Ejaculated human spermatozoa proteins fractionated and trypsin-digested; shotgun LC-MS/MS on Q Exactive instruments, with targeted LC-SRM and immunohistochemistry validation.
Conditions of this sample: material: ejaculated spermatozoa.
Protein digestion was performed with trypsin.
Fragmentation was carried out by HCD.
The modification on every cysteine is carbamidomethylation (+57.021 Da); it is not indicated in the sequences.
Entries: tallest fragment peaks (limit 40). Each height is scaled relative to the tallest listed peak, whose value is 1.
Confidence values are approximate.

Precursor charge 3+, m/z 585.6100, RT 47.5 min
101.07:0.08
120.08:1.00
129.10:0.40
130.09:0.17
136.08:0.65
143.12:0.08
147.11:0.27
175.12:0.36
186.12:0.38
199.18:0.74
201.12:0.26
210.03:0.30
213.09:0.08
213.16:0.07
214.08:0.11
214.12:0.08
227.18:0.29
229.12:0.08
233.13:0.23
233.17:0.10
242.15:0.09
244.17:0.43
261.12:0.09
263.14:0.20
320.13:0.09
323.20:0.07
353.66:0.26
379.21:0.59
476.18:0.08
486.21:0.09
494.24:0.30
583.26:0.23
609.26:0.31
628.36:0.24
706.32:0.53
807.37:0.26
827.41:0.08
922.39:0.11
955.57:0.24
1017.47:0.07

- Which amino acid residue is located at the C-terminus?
  That is arginine (R).

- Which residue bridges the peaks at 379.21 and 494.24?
  The gap is 115.03, which matches aspartate (D), residue mass 115.03.

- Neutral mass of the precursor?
  The value is 1753.808 Da, the product of (m/z − 1.00728) and 3.

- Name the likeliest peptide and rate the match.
  #1 LLSSGFDIDTPDDFGR [secure, 99%]

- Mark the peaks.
  120.08: immonium F, 175.12: y1, 199.18: a2, 201.12: internal LS, 213.09: internal PD, 227.18: b2, 229.12: internal DI, 320.13: internal GFD, 353.66: y6^2, 379.21: y3, 494.24: y4, 609.26: y5, 706.32: y6, 807.37: y7, 922.39: y8, 1017.47: y9-18

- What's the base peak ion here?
  Identity of m/z 120.08: immonium F - the immonium ion of phenylalanine.

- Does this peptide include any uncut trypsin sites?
  Count: 0.

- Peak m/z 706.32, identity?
  The peak at m/z 706.32 belongs to y6, i.e. the last 6 residues (PDDFGR), charge 1+.